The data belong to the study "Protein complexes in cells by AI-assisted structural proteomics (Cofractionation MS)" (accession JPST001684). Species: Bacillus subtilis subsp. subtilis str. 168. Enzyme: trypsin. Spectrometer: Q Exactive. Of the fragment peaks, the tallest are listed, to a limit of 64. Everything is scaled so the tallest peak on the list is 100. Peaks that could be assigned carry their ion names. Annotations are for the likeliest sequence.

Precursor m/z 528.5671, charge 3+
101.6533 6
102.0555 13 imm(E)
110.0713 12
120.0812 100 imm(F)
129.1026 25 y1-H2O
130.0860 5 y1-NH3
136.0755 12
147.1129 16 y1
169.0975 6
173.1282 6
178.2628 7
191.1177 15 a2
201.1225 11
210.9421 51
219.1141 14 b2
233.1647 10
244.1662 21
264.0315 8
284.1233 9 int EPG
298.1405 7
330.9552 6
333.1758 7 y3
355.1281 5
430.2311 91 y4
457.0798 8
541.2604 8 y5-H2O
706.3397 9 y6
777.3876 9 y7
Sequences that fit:
#1 FAEENESAFEPGEK, 90%
Mods: none; Monoisotopic mass: 1582.6787 Da; Precursor error: +0.5 ppm; Intensity explained: 65%; Bonds covered: 6 of 13; Protein: RsbT co-antagonist protein RsbRB (rsbRB, O34860); Position in protein: 111-124; Organism: Bacillus subtilis; Residues the ladder does not order: F1-A2, E3-S7, F9-E10, G12-E13